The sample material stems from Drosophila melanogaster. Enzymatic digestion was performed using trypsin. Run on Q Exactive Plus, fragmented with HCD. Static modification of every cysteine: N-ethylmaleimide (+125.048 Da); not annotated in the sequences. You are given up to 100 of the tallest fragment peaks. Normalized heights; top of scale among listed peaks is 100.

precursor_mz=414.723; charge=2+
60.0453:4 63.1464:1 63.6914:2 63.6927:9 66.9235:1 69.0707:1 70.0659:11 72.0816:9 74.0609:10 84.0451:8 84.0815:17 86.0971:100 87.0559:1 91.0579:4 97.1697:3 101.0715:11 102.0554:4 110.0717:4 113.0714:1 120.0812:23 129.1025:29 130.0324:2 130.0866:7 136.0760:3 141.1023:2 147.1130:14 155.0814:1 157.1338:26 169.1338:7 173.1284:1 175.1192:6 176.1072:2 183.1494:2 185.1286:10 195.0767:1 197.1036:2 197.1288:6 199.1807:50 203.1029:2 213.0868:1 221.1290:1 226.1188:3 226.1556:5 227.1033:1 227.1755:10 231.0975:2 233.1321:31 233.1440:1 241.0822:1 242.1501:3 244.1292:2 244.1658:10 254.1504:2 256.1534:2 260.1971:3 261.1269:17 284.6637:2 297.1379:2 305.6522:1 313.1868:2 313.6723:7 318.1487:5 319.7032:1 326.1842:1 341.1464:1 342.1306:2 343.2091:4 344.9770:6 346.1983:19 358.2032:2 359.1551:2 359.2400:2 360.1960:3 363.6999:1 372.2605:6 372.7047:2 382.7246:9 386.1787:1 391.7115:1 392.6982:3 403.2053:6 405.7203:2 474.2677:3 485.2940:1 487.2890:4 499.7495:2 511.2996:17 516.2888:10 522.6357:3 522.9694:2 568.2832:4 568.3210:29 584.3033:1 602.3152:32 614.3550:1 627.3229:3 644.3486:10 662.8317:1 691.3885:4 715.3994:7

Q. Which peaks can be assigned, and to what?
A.
- imm. L/I, 86.10
- a2, 233.13
- y6, 568.32
- y5, 511.30
- b2, 261.13
- imm. P, 70.07
- p-CH4SO++, 382.72
- y1, 175.12
- b2-CH4SO, 197.13
- b3, 318.15
- y3, 343.21
- GPA internal, 226.12
- y6++, 284.66
- y5++, 256.15
- b3-CH4SO, 254.15
- p-H2O++, 405.72
- y3-NH3, 326.18

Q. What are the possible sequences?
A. M(ox)LGPAPAR - 0.90